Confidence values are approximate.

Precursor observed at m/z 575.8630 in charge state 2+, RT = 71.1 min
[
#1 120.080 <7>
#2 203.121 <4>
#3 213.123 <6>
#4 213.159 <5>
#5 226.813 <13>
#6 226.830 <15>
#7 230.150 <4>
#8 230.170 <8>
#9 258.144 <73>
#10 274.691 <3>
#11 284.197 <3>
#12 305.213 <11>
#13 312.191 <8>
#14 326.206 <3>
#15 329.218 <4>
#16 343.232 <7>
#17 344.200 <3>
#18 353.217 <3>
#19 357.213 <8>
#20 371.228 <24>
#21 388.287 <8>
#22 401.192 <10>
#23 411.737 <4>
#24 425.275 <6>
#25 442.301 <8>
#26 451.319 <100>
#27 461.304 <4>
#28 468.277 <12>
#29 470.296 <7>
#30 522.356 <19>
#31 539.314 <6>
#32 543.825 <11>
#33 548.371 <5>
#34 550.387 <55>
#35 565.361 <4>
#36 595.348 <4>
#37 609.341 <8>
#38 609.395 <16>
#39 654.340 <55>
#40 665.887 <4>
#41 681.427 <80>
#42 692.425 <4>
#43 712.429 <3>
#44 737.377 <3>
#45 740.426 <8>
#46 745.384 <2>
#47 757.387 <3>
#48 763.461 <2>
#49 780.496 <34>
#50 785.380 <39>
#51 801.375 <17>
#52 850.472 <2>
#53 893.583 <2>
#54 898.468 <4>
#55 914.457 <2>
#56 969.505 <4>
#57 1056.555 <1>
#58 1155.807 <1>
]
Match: SGLLVMVK[TMTpro]
Probability: 0.99
Runners-up: none
PTMs: a TMTpro tag on K8 | Precursor mass error: -0.1 ppm | Intensity explained: 55% | Observed mass: 1149.711 Da
Annotation: int LV 213.159, a3 230.150, b3 258.144, int GLL 284.197, cleaved tag 305.213, a4 343.232, int LVM 344.200, b4-H2O 353.217, b4 371.228, a5 442.301, y1 451.319, b5 470.296, y2 550.387, y3 681.427, y4 780.496, y5 893.583

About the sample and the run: Digestion of the proteins employed trypsin. Instrument: Orbitrap Fusion Lumos.